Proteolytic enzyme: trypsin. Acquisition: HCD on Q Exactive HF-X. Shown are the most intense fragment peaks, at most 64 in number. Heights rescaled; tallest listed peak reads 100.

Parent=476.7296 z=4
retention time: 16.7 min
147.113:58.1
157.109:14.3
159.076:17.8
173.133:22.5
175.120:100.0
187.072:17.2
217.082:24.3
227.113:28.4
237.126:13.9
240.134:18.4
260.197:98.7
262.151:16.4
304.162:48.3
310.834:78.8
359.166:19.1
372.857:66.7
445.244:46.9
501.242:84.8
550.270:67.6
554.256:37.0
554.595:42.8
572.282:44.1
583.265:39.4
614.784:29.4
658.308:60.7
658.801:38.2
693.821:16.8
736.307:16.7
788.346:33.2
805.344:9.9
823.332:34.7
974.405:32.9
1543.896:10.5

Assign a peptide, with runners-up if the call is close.
SRDAAASEADRQRGEER (almost certain)

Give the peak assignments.
y1 +R	175.120
y2 +E	304.162
y7+++	310.834
y9+++ +AD	372.857
y15+++	554.256
b3 +SRD	359.166
b5 +AA	501.242
b6 +A	572.282
b8 +SE	788.346
b10 +AD	974.405
y1-H2O	157.109
y9-NH3++	550.270
y10-NH3++	614.784
y11-NH3++	658.308
y12-NH3++	693.821
b2-NH3	227.113
AS internal	159.076
DA internal	187.072
SE internal	217.082
y15+++ iso1	554.595

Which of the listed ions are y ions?
y1, y2, y7, y9 and y15.